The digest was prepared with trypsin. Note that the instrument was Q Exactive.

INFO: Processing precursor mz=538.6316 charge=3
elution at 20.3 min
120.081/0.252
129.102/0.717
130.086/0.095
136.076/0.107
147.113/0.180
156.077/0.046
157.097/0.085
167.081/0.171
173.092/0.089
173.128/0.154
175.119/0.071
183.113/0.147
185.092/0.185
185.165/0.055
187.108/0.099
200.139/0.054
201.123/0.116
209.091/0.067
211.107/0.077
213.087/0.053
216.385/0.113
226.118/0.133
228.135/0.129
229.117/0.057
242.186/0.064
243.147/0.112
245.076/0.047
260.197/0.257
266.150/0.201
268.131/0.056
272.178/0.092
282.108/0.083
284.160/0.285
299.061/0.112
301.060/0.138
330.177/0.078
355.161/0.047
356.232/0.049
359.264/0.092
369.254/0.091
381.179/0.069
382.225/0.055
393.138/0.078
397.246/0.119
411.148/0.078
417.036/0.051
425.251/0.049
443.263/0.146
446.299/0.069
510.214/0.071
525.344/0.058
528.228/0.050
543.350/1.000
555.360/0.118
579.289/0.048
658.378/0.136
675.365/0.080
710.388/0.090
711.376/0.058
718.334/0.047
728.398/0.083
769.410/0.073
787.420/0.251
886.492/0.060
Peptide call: LNKSPSTVEDPSVLK, probability 0.99
PTMs: none
Chemical formula: C70H120N18O25
Error: +3.6 ppm
Intensity explained: 57%
Backbone bonds with an ion: 11 of 14
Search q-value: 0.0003
Order taken from the database: L1-N2, P5-T7
What each peak is: 129.10 is y1-H2O, 130.09 is y1-NH3, 147.11 is y1, 200.14 is a2, 211.11 is b2-NH3, 228.14 is b2, 242.19 is y2-H2O, 260.20 is y2, 266.15 is PSV-H2O internal, 272.18 is y5^2+, 284.16 is PSV internal, 330.18 is NKS internal, 356.23 is b3, 359.26 is y3, 397.25 is PSVL internal, 425.25 is b4-H2O, 443.26 is b4, 446.30 is y4, 525.34 is y5-H2O, 543.35 is y5, 658.38 is y6, 710.39 is b7-H2O, 711.38 is b7-NH3, 728.40 is b7, 769.41 is y7-H2O, 787.42 is y7, 886.49 is y8